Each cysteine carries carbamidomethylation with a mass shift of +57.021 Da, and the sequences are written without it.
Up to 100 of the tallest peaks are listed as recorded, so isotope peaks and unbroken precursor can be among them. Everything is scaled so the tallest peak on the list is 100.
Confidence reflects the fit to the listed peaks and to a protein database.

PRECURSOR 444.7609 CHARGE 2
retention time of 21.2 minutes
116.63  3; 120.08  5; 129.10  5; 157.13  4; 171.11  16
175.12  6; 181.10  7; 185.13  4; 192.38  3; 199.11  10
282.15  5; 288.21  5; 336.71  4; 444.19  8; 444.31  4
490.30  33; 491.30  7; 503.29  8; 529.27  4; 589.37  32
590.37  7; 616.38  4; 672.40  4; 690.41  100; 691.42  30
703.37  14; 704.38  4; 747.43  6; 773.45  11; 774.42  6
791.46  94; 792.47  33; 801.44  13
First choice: PTTVTTLR
Reliability: high
Modified residues: none | Chemical formula: C38H69N11O13 | Explained intensity: 80% | Bonds covered: 6 of 7 | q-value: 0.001 | Protein's organism: Rattus norvegicus
Annotated peaks:
m/z 175.12: y1
m/z 288.21: y2
m/z 490.30: y4
m/z 589.37: y5
m/z 690.41: y6
m/z 791.46: y7
m/z 199.11: b2
m/z 336.71: y6-18(2+)
m/z 773.45: y7-18
m/z 181.10: b2-18
m/z 282.15: b3-18
m/z 171.11: a2
m/z 491.30: y4 isotope
m/z 590.37: y5 isotope
m/z 691.42: y6 isotope
m/z 792.47: y7 isotope

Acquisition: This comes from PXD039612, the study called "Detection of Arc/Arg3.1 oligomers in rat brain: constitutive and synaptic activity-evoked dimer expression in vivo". Sample species: Rattus norvegicus. Proteins were subjected to digestion with trypsin. Instrument: Orbitrap Exploris 480 (fragmentation by HCD).